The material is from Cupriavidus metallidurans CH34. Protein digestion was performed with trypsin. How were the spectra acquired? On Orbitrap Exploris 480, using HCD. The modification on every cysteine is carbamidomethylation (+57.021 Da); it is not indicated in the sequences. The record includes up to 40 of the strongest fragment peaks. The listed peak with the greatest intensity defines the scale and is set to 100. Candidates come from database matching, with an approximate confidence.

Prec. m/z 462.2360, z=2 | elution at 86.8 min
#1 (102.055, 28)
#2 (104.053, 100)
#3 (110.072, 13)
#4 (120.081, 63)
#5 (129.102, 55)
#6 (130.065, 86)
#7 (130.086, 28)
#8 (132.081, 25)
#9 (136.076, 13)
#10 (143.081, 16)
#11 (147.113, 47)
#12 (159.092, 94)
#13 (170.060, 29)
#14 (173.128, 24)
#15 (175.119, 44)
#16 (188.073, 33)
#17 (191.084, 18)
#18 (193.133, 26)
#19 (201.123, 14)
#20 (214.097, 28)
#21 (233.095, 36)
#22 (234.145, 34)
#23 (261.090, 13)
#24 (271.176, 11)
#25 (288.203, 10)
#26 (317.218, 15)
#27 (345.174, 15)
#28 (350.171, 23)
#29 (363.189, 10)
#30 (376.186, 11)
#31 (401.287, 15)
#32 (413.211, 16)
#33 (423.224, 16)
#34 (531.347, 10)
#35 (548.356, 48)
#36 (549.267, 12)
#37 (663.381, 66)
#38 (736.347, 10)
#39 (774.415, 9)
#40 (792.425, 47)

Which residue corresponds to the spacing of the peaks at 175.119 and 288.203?
Observed difference: 113.084. Matching residue: leucine or isoleucine (L/I). Residue mass: 113.084.

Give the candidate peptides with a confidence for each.
MEDFLIR
Conf.: 0.99

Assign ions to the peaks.
102.06: imm E; 104.05: imm M; 120.08: imm F; 175.12: y(1); 233.10: a(2); 261.09: b(2); 271.18: y(2)-NH3; 288.20: y(2); 376.19: int. DFL; 401.29: y(3); 548.36: y(4); 663.38: y(5); 774.42: y(6)-H2O; 792.43: y(6)

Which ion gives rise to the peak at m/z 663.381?
It is y(5) at m/z 663.381: the last 5 residues (DFLIR), charge 1+.